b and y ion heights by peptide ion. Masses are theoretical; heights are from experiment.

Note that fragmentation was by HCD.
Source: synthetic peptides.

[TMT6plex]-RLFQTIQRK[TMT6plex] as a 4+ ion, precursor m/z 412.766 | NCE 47
193.639	69	b1 2+
250.181	15	b2 2+
266.692	4	y2 2+
323.716	43	b3 2+
376.276	100	y1
386.271	18	b1
387.263	13	y4 2+
387.745	52	b4 2+
437.787	16	y5 2+
438.269	31	b5 2+
494.811	6	b6 2+
501.816	6	y6 2+
558.840	5	b7 2+
575.351	6	y7 2+
646.424	26	b3
774.482	9	b4
875.530	8	b5

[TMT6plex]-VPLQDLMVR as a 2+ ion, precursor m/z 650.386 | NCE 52
175.119	100	y1
274.187	12	y2
329.239	94	b1
405.228	7	y3
426.291	6	b2
518.312	50	y4
539.375	15	b3
633.339	3	y5
667.434	3	b4
761.397	3	y6
782.461	26	b5
874.482	3	y7
971.534	6	y8

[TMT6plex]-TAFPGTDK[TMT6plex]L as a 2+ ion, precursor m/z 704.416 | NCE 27
331.218	28	b1
402.255	40	b2
430.258	3	y6 2+
489.360	83	y2
503.792	3	y7 2+
549.323	100	b3
604.387	5	y3
638.869	26	b8 2+
762.456	6	y5
804.445	3	b6
859.509	95	y6
919.472	51	b7
1006.577	19	y7
1077.614	15	y8

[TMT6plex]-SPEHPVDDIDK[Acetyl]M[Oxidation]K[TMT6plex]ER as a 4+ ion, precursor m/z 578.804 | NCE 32
175.119	15	y1
304.162	3	y2
317.202	10	b1
340.682	67	b4 2+
389.208	7	b5 2+
438.742	12	b6 2+
489.784	21	y5 2+
496.256	7	b7 2+
543.298	100	b3
544.954	83	y11 3+
547.297	7	y6 2+
553.769	15	b8 2+
590.640	5	y12 3+
603.839	15	y7 2+
661.353	15	y8 2+
667.825	18	b10 2+
680.357	91	b4
718.866	62	y9 2+
768.400	25	y10 2+
816.927	54	y11 2+